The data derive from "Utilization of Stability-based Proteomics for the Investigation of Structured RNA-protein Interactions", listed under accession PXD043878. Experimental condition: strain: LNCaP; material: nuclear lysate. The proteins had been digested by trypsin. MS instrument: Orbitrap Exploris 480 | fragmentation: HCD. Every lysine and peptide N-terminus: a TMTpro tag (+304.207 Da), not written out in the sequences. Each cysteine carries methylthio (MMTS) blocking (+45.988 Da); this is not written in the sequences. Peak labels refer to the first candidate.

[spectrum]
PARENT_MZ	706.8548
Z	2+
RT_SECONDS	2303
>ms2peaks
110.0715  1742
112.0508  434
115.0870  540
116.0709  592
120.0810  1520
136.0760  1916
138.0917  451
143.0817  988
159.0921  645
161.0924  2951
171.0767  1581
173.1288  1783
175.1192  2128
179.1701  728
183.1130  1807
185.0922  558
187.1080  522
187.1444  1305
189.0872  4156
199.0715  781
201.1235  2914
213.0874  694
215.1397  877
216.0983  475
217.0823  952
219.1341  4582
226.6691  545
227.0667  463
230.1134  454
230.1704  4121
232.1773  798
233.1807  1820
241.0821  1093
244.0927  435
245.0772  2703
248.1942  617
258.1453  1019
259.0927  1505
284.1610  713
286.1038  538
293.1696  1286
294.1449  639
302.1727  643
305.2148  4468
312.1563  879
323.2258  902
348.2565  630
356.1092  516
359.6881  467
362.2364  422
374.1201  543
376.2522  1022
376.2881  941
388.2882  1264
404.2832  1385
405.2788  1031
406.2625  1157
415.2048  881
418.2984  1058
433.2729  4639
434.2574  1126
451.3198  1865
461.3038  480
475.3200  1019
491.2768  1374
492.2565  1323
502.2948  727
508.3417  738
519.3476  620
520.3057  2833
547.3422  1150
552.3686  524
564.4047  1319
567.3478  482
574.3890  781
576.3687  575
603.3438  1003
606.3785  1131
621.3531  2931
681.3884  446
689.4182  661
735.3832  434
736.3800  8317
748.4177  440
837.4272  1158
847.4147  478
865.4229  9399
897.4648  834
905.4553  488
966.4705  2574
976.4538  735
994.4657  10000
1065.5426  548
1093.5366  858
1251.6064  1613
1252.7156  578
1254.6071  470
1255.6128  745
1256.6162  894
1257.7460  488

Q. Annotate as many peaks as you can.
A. 201.12 y2-H2O | 219.13 y2 | 302.17 y3-H2O | 305.21 cleaved tag | 356.11 internal DEE-H2O | 374.12 internal DEE | 405.28 a1 | 433.27 b1 | 502.29 b2-H2O | 520.31 b2 | 603.34 b3-H2O | 621.35 b3 | 736.38 b4 | 837.43 a5 | 847.41 b5-H2O | 865.42 b5 | 966.47 a6 | 976.45 b6-H2O | 994.47 b6 | 1065.54 a7 | 1093.54 b7

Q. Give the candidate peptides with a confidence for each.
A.
1. QSTDEEVTSL, probability 99%

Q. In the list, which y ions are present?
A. y2.